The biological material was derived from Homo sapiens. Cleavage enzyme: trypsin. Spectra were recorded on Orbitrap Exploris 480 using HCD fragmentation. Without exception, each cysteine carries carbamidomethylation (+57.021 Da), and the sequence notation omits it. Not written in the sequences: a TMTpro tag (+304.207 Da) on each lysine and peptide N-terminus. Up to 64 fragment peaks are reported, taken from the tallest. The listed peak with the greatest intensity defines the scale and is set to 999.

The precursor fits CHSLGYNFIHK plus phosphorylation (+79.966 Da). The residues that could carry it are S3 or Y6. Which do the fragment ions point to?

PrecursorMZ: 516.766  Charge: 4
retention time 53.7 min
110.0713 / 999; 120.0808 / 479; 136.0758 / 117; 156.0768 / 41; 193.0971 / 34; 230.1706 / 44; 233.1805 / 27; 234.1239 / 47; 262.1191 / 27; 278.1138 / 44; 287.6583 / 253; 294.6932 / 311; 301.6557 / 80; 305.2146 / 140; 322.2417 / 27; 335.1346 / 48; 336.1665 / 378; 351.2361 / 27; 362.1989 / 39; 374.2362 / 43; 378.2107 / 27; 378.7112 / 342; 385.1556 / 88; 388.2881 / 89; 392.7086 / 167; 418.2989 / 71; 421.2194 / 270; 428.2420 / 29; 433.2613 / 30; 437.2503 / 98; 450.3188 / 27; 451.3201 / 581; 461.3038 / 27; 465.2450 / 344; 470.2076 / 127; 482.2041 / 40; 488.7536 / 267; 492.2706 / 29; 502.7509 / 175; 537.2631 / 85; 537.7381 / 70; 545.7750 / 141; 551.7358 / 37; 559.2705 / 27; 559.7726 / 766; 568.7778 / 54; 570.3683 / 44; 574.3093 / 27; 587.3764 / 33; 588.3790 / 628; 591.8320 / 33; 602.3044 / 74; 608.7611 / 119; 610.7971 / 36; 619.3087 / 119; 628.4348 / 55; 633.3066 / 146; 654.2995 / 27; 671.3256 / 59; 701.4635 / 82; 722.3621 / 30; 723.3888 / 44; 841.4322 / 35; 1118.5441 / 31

b3++ at 385.1556, b5++ at 470.2076 and y7++ at 591.8320 can be explained by S3 but not by Y6. S3 is the site: CHS(ph)LGYNFIHK.

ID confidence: almost certain, 99%
Annotation: 110.0713 (immonium H), 120.0808 (immonium F), 136.0758 (immonium Y), 234.1239 (int(NF-CO)), 262.1191 (int(NF)), 278.1138 (int(YN)), 294.6932 (y2++), 301.6557 (b2++), 305.2146 (tag ion), 335.1346 (int(GYN)), 336.1665 (b3-H3PO4++), 351.2361 (y3++), 385.1556 (b3++), 392.7086 (b4-H3PO4++), 421.2194 (b5-H3PO4++), 437.2503 (a1), 451.3201 (y1), 465.2450 (b1), 470.2076 (b5++), 482.2041 (int(GYNF)), 492.2706 (p-H3PO4++++), 502.7509 (b6-H3PO4++), 551.7358 (b6++), 559.7726 (b7-H3PO4++), 570.3683 (y2-H2O), 574.3093 (a2), 588.3790 (y2), 591.8320 (y7++), 602.3044 (b2), 608.7611 (b7++), 633.3066 (b8-H3PO4++), 671.3256 (b3-H3PO4), 701.4635 (y3), 841.4322 (b5-H3PO4), 1118.5441 (b7-H3PO4)